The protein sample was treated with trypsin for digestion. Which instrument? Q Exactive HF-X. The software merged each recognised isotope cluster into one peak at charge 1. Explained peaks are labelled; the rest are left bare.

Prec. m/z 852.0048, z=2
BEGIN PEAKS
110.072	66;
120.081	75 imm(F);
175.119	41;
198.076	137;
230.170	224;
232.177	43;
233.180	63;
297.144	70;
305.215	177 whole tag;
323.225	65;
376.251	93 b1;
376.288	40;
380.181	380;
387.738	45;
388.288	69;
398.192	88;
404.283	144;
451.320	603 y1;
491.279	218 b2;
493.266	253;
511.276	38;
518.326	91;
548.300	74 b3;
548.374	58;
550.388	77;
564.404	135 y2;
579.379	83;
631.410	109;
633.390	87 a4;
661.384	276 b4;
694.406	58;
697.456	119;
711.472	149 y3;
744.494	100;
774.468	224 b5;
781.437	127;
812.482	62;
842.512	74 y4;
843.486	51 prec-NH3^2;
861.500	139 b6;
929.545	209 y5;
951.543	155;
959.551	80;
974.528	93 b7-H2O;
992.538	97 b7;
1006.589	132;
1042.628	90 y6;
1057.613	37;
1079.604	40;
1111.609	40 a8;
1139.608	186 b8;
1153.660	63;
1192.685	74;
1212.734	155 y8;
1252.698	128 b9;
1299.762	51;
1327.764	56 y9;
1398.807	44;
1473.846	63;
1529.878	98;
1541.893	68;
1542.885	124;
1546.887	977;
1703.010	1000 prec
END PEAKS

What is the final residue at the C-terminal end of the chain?
Lysine, symbol K.

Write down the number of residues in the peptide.
Residue count: 10.

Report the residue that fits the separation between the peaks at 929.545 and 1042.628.
Observed 113.083, residue mass 113.084, matched to leucine or isoleucine (L/I).

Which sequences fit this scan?
[TMTpro]-ADGLLSMFLK[TMTpro] - 99%